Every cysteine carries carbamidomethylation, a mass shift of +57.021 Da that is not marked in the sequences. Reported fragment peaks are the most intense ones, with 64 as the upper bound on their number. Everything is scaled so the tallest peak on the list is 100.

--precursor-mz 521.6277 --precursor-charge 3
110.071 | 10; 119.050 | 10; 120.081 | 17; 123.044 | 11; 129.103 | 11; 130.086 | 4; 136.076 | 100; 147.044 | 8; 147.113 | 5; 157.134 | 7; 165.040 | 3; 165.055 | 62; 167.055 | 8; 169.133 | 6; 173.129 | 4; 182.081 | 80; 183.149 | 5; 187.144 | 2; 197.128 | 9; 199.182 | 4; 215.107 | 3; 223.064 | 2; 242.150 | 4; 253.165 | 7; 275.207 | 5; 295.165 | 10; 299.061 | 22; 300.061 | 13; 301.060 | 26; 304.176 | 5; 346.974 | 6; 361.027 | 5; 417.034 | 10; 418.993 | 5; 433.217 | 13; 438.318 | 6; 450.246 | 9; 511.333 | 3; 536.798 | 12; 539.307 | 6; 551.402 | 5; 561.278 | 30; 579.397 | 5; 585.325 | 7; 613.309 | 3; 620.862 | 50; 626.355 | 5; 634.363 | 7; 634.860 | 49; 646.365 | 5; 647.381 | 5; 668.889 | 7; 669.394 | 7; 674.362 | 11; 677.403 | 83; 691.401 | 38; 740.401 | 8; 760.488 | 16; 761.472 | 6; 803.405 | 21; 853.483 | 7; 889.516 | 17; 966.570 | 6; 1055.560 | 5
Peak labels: 182.081 is y1 +Y, 295.165 is y2 +L, 647.381 is y5 +RPV, 889.516 is y7 +EL, 304.176 is b2 +RF, 433.217 is b3 +E, 561.278 is b4 +Q, 674.362 is b5 +L, 803.405 is b6 +E, 536.798 is b8++ +LR, 585.325 is b9++ +P, 634.860 is b10++ +V, 691.401 is b11++ +L, 1055.560 is b8-NH3, 646.365 is a5, 169.133 is internal-PV-CO, 197.128 is internal-PV, 242.150 is internal-QL, 120.081 is imm. F, 136.076 is imm. Y
Match: RFEQLELRPVLY
Confidence: confident, 99%
Mods: none
Chemical formula: C73H115N19O19
Intensity explained: 47%
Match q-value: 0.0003
Cleavage: one end was not made by the enzyme

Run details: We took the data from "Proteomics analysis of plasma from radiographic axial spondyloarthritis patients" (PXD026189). Sample: Homo sapiens. The sample: material: depleted plasma; time: baseline; treatment: none (pre-treatment); clinical group: axial spondyloarthritis, non-responder. Digestion was done with trypsin. MS/MS acquired on Q Exactive HF.